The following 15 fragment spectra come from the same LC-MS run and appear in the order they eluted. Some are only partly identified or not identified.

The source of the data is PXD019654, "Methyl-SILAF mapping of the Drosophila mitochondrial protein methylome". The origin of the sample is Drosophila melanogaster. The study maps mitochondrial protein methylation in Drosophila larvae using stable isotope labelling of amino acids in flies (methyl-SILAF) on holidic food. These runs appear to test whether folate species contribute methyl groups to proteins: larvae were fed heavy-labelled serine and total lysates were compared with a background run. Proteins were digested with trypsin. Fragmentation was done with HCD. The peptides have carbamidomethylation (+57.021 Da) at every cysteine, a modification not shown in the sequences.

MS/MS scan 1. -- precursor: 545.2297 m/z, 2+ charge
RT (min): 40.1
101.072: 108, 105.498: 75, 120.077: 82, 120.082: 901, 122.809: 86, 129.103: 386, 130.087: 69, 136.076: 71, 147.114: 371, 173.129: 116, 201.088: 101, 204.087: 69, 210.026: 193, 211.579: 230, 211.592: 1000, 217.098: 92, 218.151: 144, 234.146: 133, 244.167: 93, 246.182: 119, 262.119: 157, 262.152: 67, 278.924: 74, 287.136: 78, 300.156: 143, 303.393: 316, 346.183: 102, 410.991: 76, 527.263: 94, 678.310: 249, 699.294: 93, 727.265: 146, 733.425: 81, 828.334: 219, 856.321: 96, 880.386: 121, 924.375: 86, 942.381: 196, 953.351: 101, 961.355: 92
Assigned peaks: 147.11 y1, 234.15 y2, 699.29 y6, 828.33 y7, 942.38 y8, 262.12 b2, 727.27 b6, 856.32 b7, 129.10 y1-H2O, 130.09 y1-NH3, 924.38 y8-H2O, 101.07 imm Q, 120.08 imm F
Match: FNEAQDESK with a sodium ion in place of a proton (+21.982 Da) (unlocalised)
Confidence: 0.90
Species: Drosophila melanogaster

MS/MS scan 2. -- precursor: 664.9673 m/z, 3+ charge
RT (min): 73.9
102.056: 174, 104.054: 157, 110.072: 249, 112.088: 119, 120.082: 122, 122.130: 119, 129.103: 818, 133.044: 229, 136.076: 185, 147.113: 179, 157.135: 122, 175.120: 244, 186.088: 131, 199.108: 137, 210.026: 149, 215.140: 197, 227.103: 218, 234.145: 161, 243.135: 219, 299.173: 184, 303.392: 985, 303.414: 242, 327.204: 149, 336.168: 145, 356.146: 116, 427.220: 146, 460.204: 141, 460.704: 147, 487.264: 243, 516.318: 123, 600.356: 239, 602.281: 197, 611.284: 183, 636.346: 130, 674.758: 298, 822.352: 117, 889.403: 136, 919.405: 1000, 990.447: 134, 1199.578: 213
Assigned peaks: 147.11 y1, 234.15 y2, 822.35 y7, 919.41 y8, 460.20 y8²⁺, 243.14 b2, 129.10 y1-H2O, 427.22 b4-H2O, 215.14 a2, 356.15 internal-PEE, 102.06 imm E, 133.04 imm C(cam), 460.70 y8²⁺ 13C
Match: LETTPEECLPEQDSESK with an M+1 precursor
Confidence: 0.90
Elemental formula: C81H130N20O36S; Species: Drosophila melanogaster; Order taken from the database: L1-E2, T3-L9, E11-E15

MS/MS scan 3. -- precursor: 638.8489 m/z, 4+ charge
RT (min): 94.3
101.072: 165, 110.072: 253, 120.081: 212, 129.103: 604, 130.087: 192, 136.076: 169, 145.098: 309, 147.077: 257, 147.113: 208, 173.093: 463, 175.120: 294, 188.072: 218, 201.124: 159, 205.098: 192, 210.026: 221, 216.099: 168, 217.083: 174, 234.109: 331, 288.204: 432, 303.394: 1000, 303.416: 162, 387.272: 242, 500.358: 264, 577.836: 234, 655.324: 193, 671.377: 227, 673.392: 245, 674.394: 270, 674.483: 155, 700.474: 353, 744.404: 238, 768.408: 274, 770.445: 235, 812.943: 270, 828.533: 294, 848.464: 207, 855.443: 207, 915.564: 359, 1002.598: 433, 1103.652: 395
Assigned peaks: 175.12 y1, 288.20 y2, 577.84 y10²⁺, 812.94 y15²⁺, 848.46 y16²⁺, 655.32 b5, 768.41 b6, 855.44 b7, 216.10 internal-SAG, 120.08 imm F, 136.08 imm Y
Match: FRYTSLSAGGENLAGKDRPLEIR with an M+2 precursor
Confidence: 0.90
Elemental formula: C111H180N34O35; Species: Drosophila melanogaster; Order taken from the database: F1-S5, G9-L13, A14-E21

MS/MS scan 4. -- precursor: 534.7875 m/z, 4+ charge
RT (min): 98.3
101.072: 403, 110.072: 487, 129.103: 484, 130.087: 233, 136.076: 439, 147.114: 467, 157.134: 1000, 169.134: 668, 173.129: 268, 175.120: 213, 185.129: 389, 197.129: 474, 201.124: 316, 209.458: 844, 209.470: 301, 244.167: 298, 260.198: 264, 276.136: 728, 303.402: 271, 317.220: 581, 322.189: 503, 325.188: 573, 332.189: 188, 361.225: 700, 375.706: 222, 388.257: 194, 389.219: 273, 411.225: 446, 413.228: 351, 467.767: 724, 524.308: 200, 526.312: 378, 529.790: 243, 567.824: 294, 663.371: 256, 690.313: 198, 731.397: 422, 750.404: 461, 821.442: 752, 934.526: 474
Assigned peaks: 175.12 y1, 413.23 y3, 526.31 y4, 663.37 y5, 332.19 y5²⁺, 750.40 y6, 375.71 y6²⁺, 821.44 y7, 411.23 y7²⁺, 934.53 y8, 467.77 y8²⁺, 524.31 y9²⁺, 567.82 y10²⁺, 185.13 b2, 157.13 a2, 169.13 internal-PV-CO, 173.13 internal-SI-CO, 197.13 internal-PV, 201.12 internal-SI, 325.19 internal-PVQ, 690.31 internal-PVQYSD, 101.07 imm Q, 110.07 imm H, 136.08 imm Y
Match: ALPVQYSDQSIIASHLHTR
Confidence: 0.99
Elemental formula: C94H150N28O29; Species: Drosophila melanogaster; Termini: one end was not made by the enzyme; Order taken from the database: A1-L2, P3-Q9, H17-T18

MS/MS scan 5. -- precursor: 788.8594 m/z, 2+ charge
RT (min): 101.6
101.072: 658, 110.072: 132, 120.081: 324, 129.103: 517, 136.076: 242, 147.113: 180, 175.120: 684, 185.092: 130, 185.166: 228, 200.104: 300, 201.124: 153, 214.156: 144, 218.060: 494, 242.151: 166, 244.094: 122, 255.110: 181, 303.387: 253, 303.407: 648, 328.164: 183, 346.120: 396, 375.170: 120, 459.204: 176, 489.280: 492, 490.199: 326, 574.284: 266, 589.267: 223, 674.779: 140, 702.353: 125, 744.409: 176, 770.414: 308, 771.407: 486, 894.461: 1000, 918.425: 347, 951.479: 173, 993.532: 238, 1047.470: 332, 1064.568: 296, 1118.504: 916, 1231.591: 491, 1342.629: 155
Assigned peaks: 147.11 y1, 375.17 y3, 490.20 y4, 589.27 y5, 702.35 y6, 918.43 y8, 1047.47 y9, 1118.50 y10, 1231.59 y11, 218.06 b2, 346.12 b3, 459.20 b4, 129.10 y1-H2O, 1342.63 y12-NH3, 101.07 imm Q
Match: GCQIAEESLVDD(-18.01)MK
Confidence: 0.80
Competing matches: another sequence or form, 0.20

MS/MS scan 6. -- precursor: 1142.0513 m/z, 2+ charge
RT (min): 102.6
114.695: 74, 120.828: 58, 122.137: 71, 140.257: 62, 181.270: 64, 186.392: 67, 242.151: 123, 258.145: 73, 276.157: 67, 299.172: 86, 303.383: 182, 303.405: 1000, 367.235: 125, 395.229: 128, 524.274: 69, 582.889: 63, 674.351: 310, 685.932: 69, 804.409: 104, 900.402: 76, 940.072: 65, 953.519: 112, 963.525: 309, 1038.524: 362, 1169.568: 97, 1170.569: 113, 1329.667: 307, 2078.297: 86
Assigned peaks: 276.16 y2, 804.41 y7, 1038.52 y9, 1169.57 y10, 242.15 b2, 299.17 b3, 258.15 y2-H2O, 395.23 b4-NH3, 524.27 b5-NH3, 1170.57 y10 13C
Match: QLGIEESDLQ(+0.98)MPHNSDLVEK
Confidence: 0.65
Competing matches: QLGIEESDLQMPHNSDLVEK with an M+1 precursor, 0.20; another sequence or form, 0.15
Species: Drosophila melanogaster

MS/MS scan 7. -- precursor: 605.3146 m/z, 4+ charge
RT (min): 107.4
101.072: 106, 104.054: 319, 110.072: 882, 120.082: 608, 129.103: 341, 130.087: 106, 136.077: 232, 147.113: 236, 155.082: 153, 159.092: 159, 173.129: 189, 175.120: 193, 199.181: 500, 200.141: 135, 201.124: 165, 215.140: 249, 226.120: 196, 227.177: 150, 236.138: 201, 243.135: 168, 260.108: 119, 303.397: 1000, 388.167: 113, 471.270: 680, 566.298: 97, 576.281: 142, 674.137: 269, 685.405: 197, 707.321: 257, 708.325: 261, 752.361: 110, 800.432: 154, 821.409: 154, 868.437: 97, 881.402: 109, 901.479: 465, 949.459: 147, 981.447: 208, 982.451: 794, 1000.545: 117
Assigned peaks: 175.12 y1, 471.27 y4, 236.14 y4²⁺, 685.41 y6, 800.43 y7, 901.48 y8, 1000.55 y9, 566.30 b11-H2O²⁺, 101.07 a1, 104.05 imm M, 110.07 imm H
Match: QALSIHEEGALMHVTDTLPQAR with an M+1 precursor
Confidence: 0.90
Elemental formula: C103H169N31O34S; Species: Drosophila melanogaster; Order taken from the database: Q1-H13, T17-L18, P19-A21

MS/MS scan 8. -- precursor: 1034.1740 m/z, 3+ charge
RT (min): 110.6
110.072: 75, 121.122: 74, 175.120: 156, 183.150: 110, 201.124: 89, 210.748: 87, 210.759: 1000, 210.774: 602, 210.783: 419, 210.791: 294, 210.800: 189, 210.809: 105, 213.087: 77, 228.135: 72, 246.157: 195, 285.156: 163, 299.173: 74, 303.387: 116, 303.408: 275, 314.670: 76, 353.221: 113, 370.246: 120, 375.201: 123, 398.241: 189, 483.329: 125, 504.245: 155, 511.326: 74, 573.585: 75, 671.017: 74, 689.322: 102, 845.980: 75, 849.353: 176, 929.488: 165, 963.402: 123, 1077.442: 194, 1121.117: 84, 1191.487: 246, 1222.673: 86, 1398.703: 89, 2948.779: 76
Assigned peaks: 175.12 y1, 246.16 y2, 375.20 y3, 504.25 y4, 689.32 y6, 849.35 y7, 963.40 y8, 1077.44 y9, 1191.49 y10, 228.14 b3, 285.16 b4, 398.24 b5, 511.33 b6, 370.25 a5, 483.33 a6
Match: GAVGLLGEPIKDSGIDLSNANNNCNAEEAR with an M+2 precursor
Confidence: 0.90
Elemental formula: C126H208N40O49S; Order taken from the database: G1-V3, G7-A20, N25-A26

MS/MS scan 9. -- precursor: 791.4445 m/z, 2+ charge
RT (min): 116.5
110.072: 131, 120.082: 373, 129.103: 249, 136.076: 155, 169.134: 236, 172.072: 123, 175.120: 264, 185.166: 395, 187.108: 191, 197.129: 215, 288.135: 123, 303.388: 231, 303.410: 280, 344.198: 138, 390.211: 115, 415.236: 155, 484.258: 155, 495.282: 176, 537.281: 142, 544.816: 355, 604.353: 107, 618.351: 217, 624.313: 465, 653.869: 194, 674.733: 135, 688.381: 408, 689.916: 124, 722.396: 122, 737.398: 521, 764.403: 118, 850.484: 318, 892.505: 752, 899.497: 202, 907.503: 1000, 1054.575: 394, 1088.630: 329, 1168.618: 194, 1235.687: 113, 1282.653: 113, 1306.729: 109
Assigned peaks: 344.20 b4, 722.40 b7, 390.21 b8²⁺, 892.51 b9, 495.28 b10²⁺, 1088.63 b11, 544.82 b11²⁺, 1235.69 b12, 618.35 b12²⁺, 1306.73 b13, 653.87 b13²⁺, 688.38 b14-H2O²⁺, 415.24 internal-PVFA, 110.07 imm H, 120.08 imm F
Match: KGGTQHLGLPVFASVA
Confidence: 0.99
Elemental formula: C72H116N20O20; Species: Drosophila melanogaster; Termini: one end was not made by the enzyme; Order taken from the database: K1-T4, Q5-L7, S14-A16

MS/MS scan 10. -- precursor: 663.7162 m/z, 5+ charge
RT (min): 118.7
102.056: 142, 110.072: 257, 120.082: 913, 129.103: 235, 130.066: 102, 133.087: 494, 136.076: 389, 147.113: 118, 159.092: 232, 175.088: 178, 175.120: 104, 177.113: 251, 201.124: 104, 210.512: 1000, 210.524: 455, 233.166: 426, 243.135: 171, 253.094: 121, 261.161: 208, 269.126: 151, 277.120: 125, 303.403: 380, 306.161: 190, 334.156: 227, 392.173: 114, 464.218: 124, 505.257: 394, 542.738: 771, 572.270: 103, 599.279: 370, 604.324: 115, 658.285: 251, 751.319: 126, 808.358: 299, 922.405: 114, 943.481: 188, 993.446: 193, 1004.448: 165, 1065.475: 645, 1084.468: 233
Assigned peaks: 175.12 y1, 392.17 y3, 505.26 y4, 604.32 y5, 943.48 y9, 253.09 b2, 658.29 b5, 102.06 imm E, 110.07 imm H, 136.08 imm Y, 159.09 imm W
Match: HDYELLAGYGYGWVHDSHGNVPGNAVLCGR with an M+1 precursor
Confidence: 0.60
Competing matches: another sequence or form, 0.40

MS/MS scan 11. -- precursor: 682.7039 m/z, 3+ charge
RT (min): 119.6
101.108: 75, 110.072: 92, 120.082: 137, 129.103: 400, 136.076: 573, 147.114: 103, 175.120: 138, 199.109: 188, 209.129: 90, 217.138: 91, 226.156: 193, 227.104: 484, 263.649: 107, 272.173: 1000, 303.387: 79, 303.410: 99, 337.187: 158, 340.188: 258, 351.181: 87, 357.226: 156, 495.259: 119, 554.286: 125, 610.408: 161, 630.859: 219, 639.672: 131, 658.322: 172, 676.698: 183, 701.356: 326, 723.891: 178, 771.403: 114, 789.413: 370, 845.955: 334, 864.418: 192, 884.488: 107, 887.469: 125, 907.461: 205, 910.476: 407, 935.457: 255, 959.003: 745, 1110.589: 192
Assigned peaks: 175.12 y1, 272.17 y2, 630.86 y11²⁺, 723.89 y13²⁺, 789.41 y14²⁺, 845.96 y15²⁺, 910.48 y16²⁺, 959.00 y17²⁺, 639.67 y17³⁺, 226.16 b2, 887.47 b16²⁺, 209.13 b2-NH3, 337.19 b3-H2O, 101.11 a1, 676.70 p-NH3³⁺, 199.11 internal-PE-CO, 227.10 internal-PE, 340.19 internal-PEI, 136.08 imm Y
Match: KPEIMADAAYAILTREPR with an M+1 precursor
Confidence: 0.90
Elemental formula: C90H149N25O27S; Species: Drosophila melanogaster; Order taken from the database: A6-D7, A8-E16

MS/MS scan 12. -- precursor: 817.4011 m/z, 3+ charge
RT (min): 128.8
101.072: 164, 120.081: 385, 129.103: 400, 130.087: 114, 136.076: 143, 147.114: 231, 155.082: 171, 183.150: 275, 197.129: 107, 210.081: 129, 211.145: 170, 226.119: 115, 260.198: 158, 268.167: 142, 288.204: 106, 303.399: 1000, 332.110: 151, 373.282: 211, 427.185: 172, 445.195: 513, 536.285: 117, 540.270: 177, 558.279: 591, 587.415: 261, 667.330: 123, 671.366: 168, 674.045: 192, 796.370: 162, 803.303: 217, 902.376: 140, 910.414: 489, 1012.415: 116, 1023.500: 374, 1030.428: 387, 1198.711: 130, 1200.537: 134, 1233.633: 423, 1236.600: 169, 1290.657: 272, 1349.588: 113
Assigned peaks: 147.11 y1, 536.29 y4, 667.33 y5, 796.37 y6, 910.41 y7, 1023.50 y8, 803.30 b8, 902.38 b9, 1030.43 b10, 1200.54 b12, 129.10 y1-H2O, 130.09 y1-NH3, 1012.42 b10-H2O, 101.07 imm Q, 120.08 imm F
Match: IGDGQGCDVQIGP(+15.99)LINEMQFNK with an M+1 precursor
Confidence: 0.80
Competing matches: another sequence or form, 0.20

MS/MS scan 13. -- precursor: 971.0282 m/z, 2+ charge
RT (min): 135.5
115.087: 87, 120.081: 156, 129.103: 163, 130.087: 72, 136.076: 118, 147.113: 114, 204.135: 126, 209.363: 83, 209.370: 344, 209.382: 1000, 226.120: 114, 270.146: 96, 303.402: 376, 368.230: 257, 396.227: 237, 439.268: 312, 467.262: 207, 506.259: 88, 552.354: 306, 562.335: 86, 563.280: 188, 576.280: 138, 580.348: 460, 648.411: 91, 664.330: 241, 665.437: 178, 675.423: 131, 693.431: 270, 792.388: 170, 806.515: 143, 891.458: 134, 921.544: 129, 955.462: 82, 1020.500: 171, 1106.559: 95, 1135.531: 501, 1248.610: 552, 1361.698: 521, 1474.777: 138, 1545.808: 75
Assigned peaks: 147.11 y1, 204.14 y2, 506.26 y6, 563.28 y7, 664.33 y8, 792.39 y9, 891.46 y10, 1020.50 y11, 1135.53 y12, 1248.61 y13, 1361.70 y14, 1474.78 y15, 1545.81 y16, 226.12 b2, 396.23 b4, 467.26 b5, 580.35 b6, 693.43 b7, 806.52 b8, 921.54 b9, 129.10 y1-H2O, 130.09 y1-NH3, 562.34 b6-H2O, 675.42 b7-H2O, 368.23 a4, 439.27 a5, 552.35 a6, 665.44 a7
Match: KN(-17.03)GIALLIDEVQTGGGSTGK
Confidence: 0.65
Competing matches: another sequence or form, 0.35

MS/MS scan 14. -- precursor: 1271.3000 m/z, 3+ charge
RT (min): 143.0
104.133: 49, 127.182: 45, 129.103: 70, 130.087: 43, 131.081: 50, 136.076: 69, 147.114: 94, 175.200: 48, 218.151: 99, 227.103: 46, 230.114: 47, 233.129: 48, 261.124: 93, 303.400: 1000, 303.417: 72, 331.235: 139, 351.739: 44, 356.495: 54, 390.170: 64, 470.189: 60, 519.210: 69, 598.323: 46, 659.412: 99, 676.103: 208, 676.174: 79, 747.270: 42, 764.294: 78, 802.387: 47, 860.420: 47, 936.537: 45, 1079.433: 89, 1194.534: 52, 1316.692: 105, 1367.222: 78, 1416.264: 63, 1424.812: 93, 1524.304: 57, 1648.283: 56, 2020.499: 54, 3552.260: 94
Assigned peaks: 147.11 y1, 218.15 y2, 331.24 y3, 659.41 y6, 1424.81 y13, 1316.69 y23²⁺, 261.12 b2, 390.17 b3, 519.21 b4, 764.29 b6, 1079.43 b9, 129.10 y1-H2O, 130.09 y1-NH3, 747.27 b6-NH3, 233.13 a2, 470.19 internal-PEEN, 136.08 imm Y
Match: YPEENMSEVVGNVLDFDRYQPEALQQVTQVLAK with an M+2 precursor
Confidence: 0.45
Competing matches: YPEENMSEVVGN(+0.98)VLDFDRYQPEALQQVTQVLAK with an M+1 precursor, 0.40; another sequence or form, 0.15

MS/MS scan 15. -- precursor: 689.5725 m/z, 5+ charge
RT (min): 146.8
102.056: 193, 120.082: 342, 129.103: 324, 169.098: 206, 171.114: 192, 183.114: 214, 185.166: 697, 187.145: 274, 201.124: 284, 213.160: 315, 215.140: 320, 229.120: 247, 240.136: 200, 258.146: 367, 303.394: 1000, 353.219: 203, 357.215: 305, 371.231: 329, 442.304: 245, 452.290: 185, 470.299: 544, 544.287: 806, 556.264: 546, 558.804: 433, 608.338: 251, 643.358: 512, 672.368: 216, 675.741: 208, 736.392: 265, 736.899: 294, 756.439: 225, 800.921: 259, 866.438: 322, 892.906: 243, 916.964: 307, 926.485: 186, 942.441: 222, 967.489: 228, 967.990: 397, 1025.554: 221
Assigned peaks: 558.80 y8²⁺, 608.34 y9²⁺, 672.37 y10²⁺, 736.39 y11²⁺, 800.92 y12²⁺, 866.44 y13²⁺, 916.96 y14²⁺, 967.49 y15²⁺, 213.16 b2, 371.23 b4, 470.30 b5, 1025.55 b10, 353.22 b4-H2O, 452.29 b5-H2O, 185.17 a2, 442.30 a5, 240.14 internal-TGV-H2O, 258.15 internal-TGV, 556.26 internal-PTLED, 102.06 imm E, 736.90 y11²⁺ 13C, 967.99 y15²⁺ 13C
Match: VLTGVPTLEDLGVTLTTMEQQVPWELRPYR with an M+2 precursor
Confidence: 0.90
Elemental formula: C155H249N39O47S; Order taken from the database: V1-L2, T3-G4, P6-D10, L11-L15, P23-R30